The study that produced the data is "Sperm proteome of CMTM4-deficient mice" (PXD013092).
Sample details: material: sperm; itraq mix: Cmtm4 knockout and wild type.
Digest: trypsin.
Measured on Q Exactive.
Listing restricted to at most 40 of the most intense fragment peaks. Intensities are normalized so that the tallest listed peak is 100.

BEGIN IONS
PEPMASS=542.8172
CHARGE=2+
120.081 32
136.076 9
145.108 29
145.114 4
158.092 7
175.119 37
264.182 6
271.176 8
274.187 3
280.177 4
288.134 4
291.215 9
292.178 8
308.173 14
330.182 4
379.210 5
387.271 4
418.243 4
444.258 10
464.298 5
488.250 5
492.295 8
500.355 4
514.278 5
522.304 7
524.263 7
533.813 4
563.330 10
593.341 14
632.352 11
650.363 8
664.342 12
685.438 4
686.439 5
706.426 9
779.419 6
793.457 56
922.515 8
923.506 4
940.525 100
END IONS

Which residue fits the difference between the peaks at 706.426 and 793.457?
Observed difference: 87.031. Matching residue: serine (S). Residue mass: 87.032.

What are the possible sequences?
[iTRAQ4plex]-FSLASFLR
Match probability: 0.99

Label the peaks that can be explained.
120.081: imm F, 145.108: whole tag, 158.092: y1-NH3, 175.119: y1, 264.182: a1, 271.176: y2-NH3, 292.178: b1, 379.210: b2, 418.243: y3-NH3, 464.298: a3, 492.295: b3, 522.304: y4, 533.813: p-H2O++, 563.330: b4, 593.341: y5, 632.352: b5-H2O, 650.363: b5, 706.426: y6, 779.419: b6-H2O, 793.457: y7

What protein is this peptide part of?
Cytoplasmic dynein 2 heavy chain 1 (Dync2h1, Q45VK7), residues 3517 to 3524.

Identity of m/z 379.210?
m/z 379.210: b2, the first 2 residues (FS), charge 1+.

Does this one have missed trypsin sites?
Missed sites: 0.

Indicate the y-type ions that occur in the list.
y1, y4, y5, y6 and y7.